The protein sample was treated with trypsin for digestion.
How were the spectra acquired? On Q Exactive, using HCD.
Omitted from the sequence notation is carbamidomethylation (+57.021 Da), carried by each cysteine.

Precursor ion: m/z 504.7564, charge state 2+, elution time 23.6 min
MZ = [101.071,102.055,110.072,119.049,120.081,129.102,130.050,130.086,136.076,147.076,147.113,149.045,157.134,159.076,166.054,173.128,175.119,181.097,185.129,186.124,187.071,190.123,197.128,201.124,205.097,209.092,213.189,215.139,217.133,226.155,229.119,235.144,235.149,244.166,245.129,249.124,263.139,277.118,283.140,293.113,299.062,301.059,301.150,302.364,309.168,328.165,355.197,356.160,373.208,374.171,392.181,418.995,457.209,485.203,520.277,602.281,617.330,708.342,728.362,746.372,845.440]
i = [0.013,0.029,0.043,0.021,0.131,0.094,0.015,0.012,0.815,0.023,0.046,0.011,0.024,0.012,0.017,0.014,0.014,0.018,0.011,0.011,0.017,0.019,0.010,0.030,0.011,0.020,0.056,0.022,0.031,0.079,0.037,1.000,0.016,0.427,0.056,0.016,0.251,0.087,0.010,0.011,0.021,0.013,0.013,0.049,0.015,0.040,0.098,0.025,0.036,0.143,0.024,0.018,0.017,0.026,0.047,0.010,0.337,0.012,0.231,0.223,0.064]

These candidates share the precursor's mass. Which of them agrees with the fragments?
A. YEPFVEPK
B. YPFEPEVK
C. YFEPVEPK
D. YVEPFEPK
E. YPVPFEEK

Option D, YVEPFEPK.

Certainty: firm, 99%
Assigned peaks: 235.144 a2 | 136.076 imm. Y | 244.166 y2 | 617.330 y5 | 263.139 b2 | 728.362 y6-H2O | 746.372 y6 | 374.171 b3-H2O | 120.081 imm. F | 355.197 y3-H2O | 129.102 y1-H2O | 277.118 internal-FE | 226.155 y2-H2O | 845.440 y7 | 245.129 b2-H2O | 520.277 y4 | 147.113 y1 | 229.119 internal-VE | 373.208 y3 | 201.124 internal-VE-CO | 102.055 imm. E | 392.181 b3 | 249.124 internal-FE-CO | 309.168 y5++ | 130.086 y1-NH3